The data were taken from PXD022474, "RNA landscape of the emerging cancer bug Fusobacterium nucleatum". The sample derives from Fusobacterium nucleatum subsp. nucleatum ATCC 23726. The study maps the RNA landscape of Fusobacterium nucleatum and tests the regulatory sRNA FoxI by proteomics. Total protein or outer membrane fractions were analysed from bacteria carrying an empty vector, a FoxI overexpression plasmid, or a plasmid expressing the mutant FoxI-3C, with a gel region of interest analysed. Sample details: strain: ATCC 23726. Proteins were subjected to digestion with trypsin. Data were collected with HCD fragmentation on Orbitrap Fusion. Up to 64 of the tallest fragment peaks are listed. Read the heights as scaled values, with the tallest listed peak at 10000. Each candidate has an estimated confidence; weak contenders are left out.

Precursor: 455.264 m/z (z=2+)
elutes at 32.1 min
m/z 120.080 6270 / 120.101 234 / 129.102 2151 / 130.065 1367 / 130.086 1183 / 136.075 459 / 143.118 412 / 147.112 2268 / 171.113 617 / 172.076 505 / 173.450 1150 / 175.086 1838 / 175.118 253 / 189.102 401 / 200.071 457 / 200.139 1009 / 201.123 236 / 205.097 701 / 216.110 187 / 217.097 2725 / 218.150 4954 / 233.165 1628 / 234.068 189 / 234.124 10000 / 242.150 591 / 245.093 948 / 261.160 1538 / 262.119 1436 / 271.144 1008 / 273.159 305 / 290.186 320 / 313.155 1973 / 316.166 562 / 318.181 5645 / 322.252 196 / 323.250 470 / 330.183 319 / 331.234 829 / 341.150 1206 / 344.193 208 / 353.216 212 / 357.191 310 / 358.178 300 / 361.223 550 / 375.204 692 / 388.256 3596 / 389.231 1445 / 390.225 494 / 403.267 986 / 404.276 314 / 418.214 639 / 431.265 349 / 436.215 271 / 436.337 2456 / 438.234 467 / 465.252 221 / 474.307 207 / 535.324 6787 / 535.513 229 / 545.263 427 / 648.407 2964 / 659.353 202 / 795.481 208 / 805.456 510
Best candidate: NFIFGIAK, 99%
Modified residues: none | Theoretical neutral mass: 908.5120 Da | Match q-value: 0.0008 | From protein: GMP synthase [glutamine-hydrolyzing] (guaA, Q8RDR4) | Order not fixed by the main ion series: none
Peak identities: 120.080: immonium F, 129.102: y1-H2O, 130.086: y1-NH3, 143.118: int GI-CO, 147.112: y1, 171.113: int GI, 200.139: y2-H2O, 201.123: y2-NH3, 205.097: int FG, 218.150: y2, 233.165: int FI-CO, 234.124: a2, 242.150: int GIA, 245.093: b2-NH3, 261.160: int FI, 262.119: b2, 318.181: int IFG, 331.234: y3, 357.191: b3-H2O, 358.178: b3-NH3, 375.204: b3, 388.256: y4, 431.265: int IFGI, 465.252: int FIFG, 535.324: y5, 648.407: y6, 795.481: y7